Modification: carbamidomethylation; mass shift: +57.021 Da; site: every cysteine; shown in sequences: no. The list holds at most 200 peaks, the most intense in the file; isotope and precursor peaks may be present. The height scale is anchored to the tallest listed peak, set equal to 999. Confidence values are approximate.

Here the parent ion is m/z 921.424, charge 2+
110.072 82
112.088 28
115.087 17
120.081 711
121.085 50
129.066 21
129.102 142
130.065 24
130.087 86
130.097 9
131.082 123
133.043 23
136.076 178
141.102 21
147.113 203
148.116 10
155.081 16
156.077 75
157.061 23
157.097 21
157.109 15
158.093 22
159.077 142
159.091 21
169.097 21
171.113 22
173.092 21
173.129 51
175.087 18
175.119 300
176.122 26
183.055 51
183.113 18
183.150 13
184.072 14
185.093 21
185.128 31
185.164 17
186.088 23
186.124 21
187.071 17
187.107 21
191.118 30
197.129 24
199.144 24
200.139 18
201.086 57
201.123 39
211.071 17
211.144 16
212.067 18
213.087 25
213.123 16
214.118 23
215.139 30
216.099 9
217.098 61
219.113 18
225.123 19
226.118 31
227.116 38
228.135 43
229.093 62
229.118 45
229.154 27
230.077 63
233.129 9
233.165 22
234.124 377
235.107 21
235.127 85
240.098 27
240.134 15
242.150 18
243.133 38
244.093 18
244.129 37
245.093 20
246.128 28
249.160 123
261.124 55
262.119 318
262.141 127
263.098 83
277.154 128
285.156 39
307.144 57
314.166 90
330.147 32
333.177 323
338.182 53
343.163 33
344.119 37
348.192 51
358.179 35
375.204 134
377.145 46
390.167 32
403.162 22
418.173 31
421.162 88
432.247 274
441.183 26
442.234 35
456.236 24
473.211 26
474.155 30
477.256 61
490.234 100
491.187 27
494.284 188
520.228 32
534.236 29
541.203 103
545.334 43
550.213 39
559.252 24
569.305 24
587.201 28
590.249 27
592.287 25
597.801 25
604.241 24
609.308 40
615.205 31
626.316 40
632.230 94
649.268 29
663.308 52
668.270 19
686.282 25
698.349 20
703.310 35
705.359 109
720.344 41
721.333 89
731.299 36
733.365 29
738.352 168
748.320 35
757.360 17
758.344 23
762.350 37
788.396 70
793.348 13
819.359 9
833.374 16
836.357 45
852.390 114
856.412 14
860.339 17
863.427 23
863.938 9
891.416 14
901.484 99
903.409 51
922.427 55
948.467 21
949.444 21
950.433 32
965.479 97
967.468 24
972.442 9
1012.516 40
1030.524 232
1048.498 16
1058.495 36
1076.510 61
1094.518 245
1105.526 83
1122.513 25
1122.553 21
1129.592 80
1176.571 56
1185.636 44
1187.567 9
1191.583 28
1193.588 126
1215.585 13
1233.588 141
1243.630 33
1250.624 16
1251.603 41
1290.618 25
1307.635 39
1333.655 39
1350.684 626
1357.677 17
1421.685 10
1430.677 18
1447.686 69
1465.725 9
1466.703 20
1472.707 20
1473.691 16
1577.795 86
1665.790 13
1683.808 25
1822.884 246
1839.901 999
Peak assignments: {"120.081": "imm. F", "121.085": "imm. F iso1", "129.102": "y1-H2O", "130.087": "y1-NH3", "131.082": "a2", "133.043": "imm. C(cam)", "147.113": "y1", "148.116": "y1 iso1", "159.077": "b2", "244.129": "y2-H2O", "262.141": "y2", "333.177": "y3", "343.163": "int NVE", "344.119": "int DNN", "377.145": "int FDN", "390.167": "int ELM[+15.9949]", "403.162": "b4-H2O", "432.247": "y4", "491.187": "int FDNN", "520.228": "int M[+15.9949]CIV", "545.334": "y5", "632.230": "b6-NH3", "649.268": "b6", "705.359": "y6", "731.299": "b7-NH3", "748.320": "b7", "788.396": "y7-CH4SO", "833.374": "y14-H2O++", "852.390": "y7", "860.339": "b8-NH3", "901.484": "y8-CH4SO", "948.467": "y8-NH3", "965.479": "y8", "972.442": "b9-H2O", "1030.524": "y9-CH4SO", "1076.510": "y9-H2O", "1094.518": "y9", "1129.592": "y10-CH4SO", "1176.571": "y10-NH3", "1193.588": "y10", "1243.630": "y11-CH4SO", "1290.618": "y11-NH3", "1307.635": "y11", "1357.677": "y12-CH4SO", "1421.685": "y12", "1472.707": "y13-CH4SO"}
Shortlist:
1. SAFDNNVELM[+15.9949]CIVADK (very strong)
PTMs: oxidation on M10 | Chemical formula: C77H124N20O28S2 | Theoretical neutral mass: 1840.8335 Da | Bond coverage: 13 of 15 | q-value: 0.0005 | Precursor neutral mass: 1840.833 Da | Stretches of unproven order: S1-A2, F3-D4

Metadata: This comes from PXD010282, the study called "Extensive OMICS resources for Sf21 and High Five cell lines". The study's record names Spodoptera frugiperda and Trichoplusia ni. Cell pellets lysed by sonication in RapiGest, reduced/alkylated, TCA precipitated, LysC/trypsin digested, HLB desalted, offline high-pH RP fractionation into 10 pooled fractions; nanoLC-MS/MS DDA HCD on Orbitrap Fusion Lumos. Protease: trypsin. Processing: isotope clusters collapsed and converted to charge 1; other peaks left as measured.